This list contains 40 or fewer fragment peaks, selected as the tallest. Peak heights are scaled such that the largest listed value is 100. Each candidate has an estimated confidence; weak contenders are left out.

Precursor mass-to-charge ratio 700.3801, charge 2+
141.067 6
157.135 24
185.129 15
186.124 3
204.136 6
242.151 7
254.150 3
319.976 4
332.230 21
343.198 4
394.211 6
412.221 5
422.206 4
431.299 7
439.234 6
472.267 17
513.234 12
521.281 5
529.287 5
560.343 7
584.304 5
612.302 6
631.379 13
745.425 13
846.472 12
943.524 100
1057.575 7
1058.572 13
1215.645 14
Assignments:
| m/z | ion |
|---|---|
| 943.52 | y8 |
| 157.14 | a2 |
| 332.23 | y2 |
| 472.27 | y8^2+ |
| 185.13 | b2 |
| 1215.65 | y11 |
| 631.38 | y5 |
| 745.43 | y6 |
| 846.47 | y7 |
| 513.23 | internal PTNAE |
| 242.15 | b3 |
| 1057.58 | y9 |
| 431.30 | y3 |
| 560.34 | y4 |
| 204.14 | y1 |
| 612.30 | internal PTNAEV |
| 439.23 | b5-H2O |
| 529.29 | y9^2+ |
| 343.20 | b4 |
| 186.12 | y1-H2O |
Ranking: {"ALGTNPTNAEVKK(cam)": "55%", "ALGTNPTNAEVK(cam)K": "15%"}
Same sequence; the site is what is uncertain.
Neutral mass: 1398.746 Da

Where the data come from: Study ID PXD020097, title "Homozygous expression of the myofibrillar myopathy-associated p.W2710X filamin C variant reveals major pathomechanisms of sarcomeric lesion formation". Sample from Mus musculus. Conditions of this sample: material: soleus muscle fiber sarcoplasm, laser-microdissected; extract: tryptic digest. Protein digestion was performed with trypsin. Note that the instrument was Q Exactive.